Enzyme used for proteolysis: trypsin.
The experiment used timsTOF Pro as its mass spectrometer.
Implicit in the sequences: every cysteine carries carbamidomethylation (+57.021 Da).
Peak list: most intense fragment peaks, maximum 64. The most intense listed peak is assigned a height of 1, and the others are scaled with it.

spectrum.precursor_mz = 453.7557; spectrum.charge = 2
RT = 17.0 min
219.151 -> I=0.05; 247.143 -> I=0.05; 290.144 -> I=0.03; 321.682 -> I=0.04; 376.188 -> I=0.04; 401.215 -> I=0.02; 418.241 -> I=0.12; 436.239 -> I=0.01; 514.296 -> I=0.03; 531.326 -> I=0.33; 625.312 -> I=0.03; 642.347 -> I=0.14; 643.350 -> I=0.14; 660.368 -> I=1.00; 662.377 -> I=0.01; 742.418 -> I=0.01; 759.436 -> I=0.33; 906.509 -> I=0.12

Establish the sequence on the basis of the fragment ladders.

Since the precursor at m/z 453.7557 has charge 2+, its neutral mass is 905.497 Da.

In the y series, reading runs from the C-terminus and begins at water plus a proton (19.018):
y2 290.144: +271.126 = perhaps D + R (order unknown)
y3 418.241: +128.097 = K
y4 531.326: +113.085 = L/I
y5 660.368: +129.042 = E
y6 759.436: +99.068 = V
From the end of the y ladder to the whole peptide (MH+): 147.07 = F

b ions: N-terminus first, starting mass one proton (1.007):
b2 247.143: +246.136 = perhaps F + V (order unknown)
b3 376.188: +129.045 = E

Together the steps give FVELK<gap 271.126>, with each open stretch written as its mass. Each L may be isoleucine.

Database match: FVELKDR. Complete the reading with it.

271.126: DR, 271.128 by calculation
Its calculated mass is 905.497 Da, and the precursor gives 905.497.

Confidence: very strong
Peak labels: 290.144 y2; 418.241 y3; 531.326 y4; 660.368 y5; 759.436 y6; 247.143 b2; 376.188 b3; 401.215 y3-NH3; 514.296 y4-NH3; 321.682 y5-H2O^2; 742.418 y6-NH3; 219.151 a2; 906.509 prec